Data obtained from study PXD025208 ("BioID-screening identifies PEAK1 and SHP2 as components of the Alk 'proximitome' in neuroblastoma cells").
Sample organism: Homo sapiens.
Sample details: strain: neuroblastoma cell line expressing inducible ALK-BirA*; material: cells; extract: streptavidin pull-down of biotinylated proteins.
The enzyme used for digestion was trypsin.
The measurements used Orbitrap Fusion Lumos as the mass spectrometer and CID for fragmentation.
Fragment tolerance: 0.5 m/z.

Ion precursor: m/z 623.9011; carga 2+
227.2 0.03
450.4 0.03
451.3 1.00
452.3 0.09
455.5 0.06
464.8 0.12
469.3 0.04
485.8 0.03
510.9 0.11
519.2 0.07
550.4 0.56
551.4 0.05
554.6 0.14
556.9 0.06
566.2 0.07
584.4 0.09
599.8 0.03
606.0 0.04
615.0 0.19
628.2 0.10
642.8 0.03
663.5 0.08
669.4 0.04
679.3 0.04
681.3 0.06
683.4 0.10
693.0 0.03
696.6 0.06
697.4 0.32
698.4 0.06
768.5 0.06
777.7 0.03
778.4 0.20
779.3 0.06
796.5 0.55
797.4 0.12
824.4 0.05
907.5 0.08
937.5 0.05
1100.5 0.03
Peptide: LLLEDLVK(+304.21) (prob. 99%)
Chemical formula: C52[13C]7H104N10[15N]2O16 | Explained intensity: 77% | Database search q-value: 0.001 | Precursor neutral mass: 1245.788 Da | Order not shown by the fragments: none
Peaks accounted for:
227.2 0.03 [b2]
450.4 0.03 [?]
451.3 1.00 [y1]
452.3 0.09 [y1 M+1]
455.5 0.06 [?]
464.8 0.12 [?]
469.3 0.04 [b4]
485.8 0.03 [?]
510.9 0.11 [y6++]
519.2 0.07 [?]
550.4 0.56 [y2]
551.4 0.05 [y2 M+1]
554.6 0.14 [?]
556.9 0.06 [?]
566.2 0.07 [b5-H2O]
584.4 0.09 [b5]
599.8 0.03 [?]
606.0 0.04 [?]
615.0 0.19 [parent-H2O++]
628.2 0.10 [?]
642.8 0.03 [?]
663.5 0.08 [y3]
669.4 0.04 [a6]
679.3 0.04 [b6-H2O]
681.3 0.06 [?]
683.4 0.10 [?]
693.0 0.03 [?]
696.6 0.06 [?]
697.4 0.32 [b6]
698.4 0.06 [b6 M+1]
768.5 0.06 [a7]
777.7 0.03 [?]
778.4 0.20 [y4]
779.3 0.06 [y4 M+1]
796.5 0.55 [b7]
797.4 0.12 [b7 M+1]
824.4 0.05 [?]
907.5 0.08 [y5]
937.5 0.05 [?]
1100.5 0.03 [?]